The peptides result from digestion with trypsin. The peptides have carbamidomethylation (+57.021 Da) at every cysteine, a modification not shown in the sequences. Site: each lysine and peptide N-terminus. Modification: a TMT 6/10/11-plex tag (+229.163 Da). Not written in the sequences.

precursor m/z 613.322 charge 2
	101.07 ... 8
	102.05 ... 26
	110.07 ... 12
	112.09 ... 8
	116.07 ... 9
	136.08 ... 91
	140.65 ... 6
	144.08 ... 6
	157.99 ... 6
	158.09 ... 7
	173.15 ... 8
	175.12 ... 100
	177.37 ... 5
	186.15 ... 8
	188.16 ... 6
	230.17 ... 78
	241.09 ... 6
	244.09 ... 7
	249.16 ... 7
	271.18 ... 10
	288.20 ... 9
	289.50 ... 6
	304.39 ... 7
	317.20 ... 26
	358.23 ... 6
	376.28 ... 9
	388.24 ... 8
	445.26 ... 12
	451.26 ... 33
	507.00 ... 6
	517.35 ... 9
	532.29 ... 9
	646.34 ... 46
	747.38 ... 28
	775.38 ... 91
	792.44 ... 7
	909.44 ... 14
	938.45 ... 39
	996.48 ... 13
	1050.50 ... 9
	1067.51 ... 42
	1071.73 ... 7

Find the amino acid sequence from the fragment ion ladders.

The 2+ precursor ion, m/z 613.322, has neutral mass 1224.629 Da.

y series, C-terminal residue first, counted from water plus a proton (19.018):
y1 175.12: +156.10 = R
y2 288.20: +113.08 = L/I
y3 451.26: +163.06 = Y
y? 909.44: +458.18 = a gap of unknown composition
Mass difference, last y ion to MH+: 316.20 = S with the terminal +229.16

b series | from N-terminus | start H+ (1.007):
b1 317.20: +316.19 = S with the terminal +229.16
b2 388.24: +71.04 = A
b3 445.26: +57.02 = G
b4 532.29: +87.03 = S
b5 646.34: +114.05 = N
b6 775.38: +129.04 = E
b7 938.45: +163.07 = Y
Gap from the last b ion to MH+ - H2O: 269.18 = tentatively L/I + R, order unknown

Sequence matched: SAGSNEYLR (theoretical mass 1224.630 Da). The ladders do not distinguish L from I.

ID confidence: 0.99
Peak annotations: 102.05: Imm-E, 112.09: Imm-R-NH3, 136.08: Imm-Y, 158.09: y(1)-NH3+, 175.12: y(1)+, 230.17: cleaved tag, 244.09: internal NE, 271.18: y(2)-NH3+, 288.20: y(2)+, 317.20: b(1)+, 388.24: b(2)+, 445.26: b(3)+, 451.26: y(3)+, 532.29: b(4)+, 646.34: b(5)+, 747.38: a(6)+, 775.38: b(6)+, 909.44: y(8)+, 938.45: b(7)+